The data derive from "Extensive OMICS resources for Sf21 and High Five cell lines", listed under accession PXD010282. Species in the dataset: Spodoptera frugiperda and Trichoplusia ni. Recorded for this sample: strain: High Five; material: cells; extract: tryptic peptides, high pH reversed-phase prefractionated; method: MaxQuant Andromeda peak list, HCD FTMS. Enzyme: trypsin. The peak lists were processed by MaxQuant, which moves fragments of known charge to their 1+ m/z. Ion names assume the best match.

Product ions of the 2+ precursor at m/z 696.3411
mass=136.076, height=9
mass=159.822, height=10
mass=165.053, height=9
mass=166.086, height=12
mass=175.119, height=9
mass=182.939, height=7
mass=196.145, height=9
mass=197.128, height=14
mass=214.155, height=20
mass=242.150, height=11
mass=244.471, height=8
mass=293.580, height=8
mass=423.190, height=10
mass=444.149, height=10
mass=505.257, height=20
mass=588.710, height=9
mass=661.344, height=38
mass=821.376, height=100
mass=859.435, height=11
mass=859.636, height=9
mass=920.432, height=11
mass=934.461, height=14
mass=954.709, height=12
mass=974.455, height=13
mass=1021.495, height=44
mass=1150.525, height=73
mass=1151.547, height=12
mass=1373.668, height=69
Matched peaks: 175.119 -> y1 +R, 505.257 -> y4 +AVC(cam), 661.344 -> y6 +GV, 821.376 -> y7 +C(cam), 934.461 -> y8 +L, 1021.495 -> y9 +S, 1150.525 -> y10 +E, 242.150 -> b2 +QL, 214.155 -> a2
Ranked matches: {"QLESLC(cam)GVAVC(cam)R": "very strong"}
Mods: carbamidomethylation on C6 and carbamidomethylation on C11
Chemical formula: C56H98N18O19S2
Matched intensity: 57%
Cleavages seen: 7 of 11
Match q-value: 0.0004
Protein: FAS-associated factor 1 isoform X1 (LOC113502954, A0A7E5WIJ1)
Protein positions: 125-136
Order taken from the database: Q1-L2, G7-V8, A9-C11